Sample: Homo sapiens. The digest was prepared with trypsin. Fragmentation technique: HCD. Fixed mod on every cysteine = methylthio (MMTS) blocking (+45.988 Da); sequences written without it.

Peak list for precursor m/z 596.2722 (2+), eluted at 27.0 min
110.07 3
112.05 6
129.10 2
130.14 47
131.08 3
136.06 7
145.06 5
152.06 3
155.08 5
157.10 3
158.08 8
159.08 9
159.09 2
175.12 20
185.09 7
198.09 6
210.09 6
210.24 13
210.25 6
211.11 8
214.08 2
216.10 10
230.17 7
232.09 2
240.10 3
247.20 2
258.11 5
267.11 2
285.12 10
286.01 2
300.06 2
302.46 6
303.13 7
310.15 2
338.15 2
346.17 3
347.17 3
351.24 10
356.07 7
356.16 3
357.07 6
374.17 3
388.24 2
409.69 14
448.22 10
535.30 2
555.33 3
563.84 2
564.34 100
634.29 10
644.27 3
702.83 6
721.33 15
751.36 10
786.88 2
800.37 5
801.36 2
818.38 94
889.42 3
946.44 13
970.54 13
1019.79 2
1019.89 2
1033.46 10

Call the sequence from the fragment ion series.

In neutral form, the 2+ precursor at m/z 596.2722 has a mass of 1190.530 Da.

y ions, from the C-terminus, starting at water plus a proton (19.018):
y1 175.12: +156.10 = R
y3 347.17: +172.05 = a mass that would fit D + G
y4 448.22: +101.05 = T
y5 634.29: +186.07 = W
y6 721.33: +87.04 = S
y7 818.38: +97.05 = P
y8 889.42: +71.04 = A
y9 946.44: +57.02 = G
MH+ - last y ion: 245.10 = a mass that would fit M + N

Series: b; read from: N-terminus; start: a proton (1.007):
b2 159.08: +158.07 = a mass that would fit A + S, or G + T
b4 303.13: +144.05 = a mass that would fit G + S
b5 374.17: +71.04 = A

The complement of y 946.44 lies 87.02 from b 159.08: S

Sequence with mass gaps: <158.07>SGAPSWT<172.05>R.

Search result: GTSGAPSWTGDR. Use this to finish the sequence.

The gap of 158.07 is GT, calculated 158.069.
The gap of 172.05 is GD, calculated 172.048.
Whole peptide: calculated 1190.532 Da, measured 1190.530.

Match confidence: 99%
Marked peaks: {"131.08": "a2", "159.08": "b2", "159.09": "Imm-W", "175.12": "y1", "198.09": "SGA-H2O internal", "216.10": "SGA internal", "285.12": "b4-H2O", "303.13": "b4", "346.17": "a5", "347.17": "y3", "356.16": "b5-H2O", "374.17": "b5", "409.69": "y7++", "448.22": "y4", "634.29": "y5", "644.27": "PSWTGD internal", "721.33": "y6", "800.37": "y7-H2O", "801.36": "y7-NH3", "818.38": "y7", "889.42": "y8", "946.44": "y9"}